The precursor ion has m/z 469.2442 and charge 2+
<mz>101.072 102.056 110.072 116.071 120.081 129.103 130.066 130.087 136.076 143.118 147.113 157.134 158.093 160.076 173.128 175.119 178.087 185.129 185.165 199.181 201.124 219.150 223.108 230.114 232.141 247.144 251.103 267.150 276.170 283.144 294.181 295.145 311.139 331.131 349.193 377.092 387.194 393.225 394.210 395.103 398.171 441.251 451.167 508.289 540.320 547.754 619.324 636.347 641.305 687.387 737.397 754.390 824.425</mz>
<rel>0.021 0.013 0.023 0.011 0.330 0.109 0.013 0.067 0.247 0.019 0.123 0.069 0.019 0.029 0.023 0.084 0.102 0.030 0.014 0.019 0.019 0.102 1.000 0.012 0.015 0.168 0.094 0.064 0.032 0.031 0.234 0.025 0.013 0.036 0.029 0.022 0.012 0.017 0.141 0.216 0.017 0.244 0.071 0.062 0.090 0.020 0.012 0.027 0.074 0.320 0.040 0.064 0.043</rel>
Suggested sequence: SYFVFFK
Probability: 98%
Also possible: -
Modified residues: none; Formula: C50H64N8O10; Theoretical neutral mass: 936.4745 Da; Precursor error: -0.7 ppm; Explained intensity: 73%; Cleavages seen: 5 of 6; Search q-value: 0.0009; Protein: Uncharacterized protein (Tb11.01.1170, Q383Y9); Protein positions: 118-124; Protein's organism: Trypanosoma brucei; Measured neutral mass: 936.474 Da; Residues the ladder does not order: S1-Y2
Fragment ions: y1+ at 147.113, y2+ at 294.181, y3+ at 441.251, y4+ at 540.320, y5+ at 687.387, b2+ at 251.103, b3+ at 398.171, y1-H2O+ at 129.103, y1-NH3+ at 130.087, y2-H2O+ at 276.170, a2+ at 223.108, internal FV-CO at 219.150, internal FV at 247.144, internal FF-CO at 267.150, internal YF-CO at 283.144, internal FF at 295.145, internal YF at 311.139, internal FVF at 394.210, imm. F at 120.081, imm. Y at 136.076

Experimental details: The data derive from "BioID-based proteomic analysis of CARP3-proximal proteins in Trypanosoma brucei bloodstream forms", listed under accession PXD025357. The sample derives from Trypanosoma brucei. Experimental condition: material: cells; time: bloodstream form. Digested with trypsin. Data were collected on Q Exactive. Multiply charged fragments may be listed at their singly charged m/z, since the data were charge-deconvoluted.